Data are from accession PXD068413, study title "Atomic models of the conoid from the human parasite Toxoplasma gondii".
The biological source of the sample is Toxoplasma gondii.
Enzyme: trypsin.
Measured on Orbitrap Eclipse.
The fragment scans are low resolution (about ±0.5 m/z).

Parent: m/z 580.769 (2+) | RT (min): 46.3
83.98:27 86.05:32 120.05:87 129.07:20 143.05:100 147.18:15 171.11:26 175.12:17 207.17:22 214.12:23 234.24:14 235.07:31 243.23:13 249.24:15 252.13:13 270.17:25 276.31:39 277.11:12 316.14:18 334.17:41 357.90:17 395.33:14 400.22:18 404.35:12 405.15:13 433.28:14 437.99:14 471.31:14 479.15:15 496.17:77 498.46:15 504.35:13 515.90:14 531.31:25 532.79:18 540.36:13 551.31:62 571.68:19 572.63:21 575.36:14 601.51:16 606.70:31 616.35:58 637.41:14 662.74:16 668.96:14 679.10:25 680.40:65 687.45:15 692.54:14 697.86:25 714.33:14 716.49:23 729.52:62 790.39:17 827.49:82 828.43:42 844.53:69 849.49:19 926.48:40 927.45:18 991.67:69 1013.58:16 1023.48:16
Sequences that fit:
1. M[+15.9949]SVFEFQEK [very high]
Mods: oxidation on M1
Chemical formula: C52H77N11O17S
Matched intensity: 30%
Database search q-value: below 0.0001
Species: Toxoplasma gondii
Peak identities:
83.98 27 unassigned
86.05 32 unassigned
120.05 87 unassigned
129.07 20 y1-H2O
143.05 100 unassigned
147.18 15 y1
171.11 26 unassigned
175.12 17 unassigned
207.17 22 a2
214.12 23 unassigned
234.24 14 unassigned
235.07 31 b2
243.23 13 unassigned
249.24 15 unassigned
252.13 13 unassigned
270.17 25 unassigned
276.31 39 y2 or y4++
277.11 12 unassigned
316.14 18 b3-H2O
334.17 41 b3
357.90 17 unassigned
395.33 14 unassigned
400.22 18 unassigned
404.35 12 y3
405.15 13 unassigned
433.28 14 unassigned
437.99 14 unassigned
471.31 14 unassigned
479.15 15 unassigned
496.17 77 unassigned
498.46 15 unassigned
504.35 13 unassigned
515.90 14 unassigned
531.31 25 unassigned
532.79 18 unassigned
540.36 13 unassigned
551.31 62 y4
571.68 19 prec-H2O++
572.63 21 unassigned
575.36 14 unassigned
601.51 16 unassigned
606.70 31 unassigned
616.35 58 unassigned
637.41 14 unassigned
662.74 16 unassigned
668.96 14 unassigned
679.10 25 unassigned
680.40 65 y5
687.45 15 unassigned
692.54 14 unassigned
697.86 25 unassigned
714.33 14 unassigned
716.49 23 unassigned
729.52 62 unassigned
790.39 17 unassigned
827.49 82 y6
828.43 42 y6 13C
844.53 69 unassigned
849.49 19 unassigned
926.48 40 y7
927.45 18 y7 13C
991.67 69 unassigned
1013.58 16 y8
1023.48 16 unassigned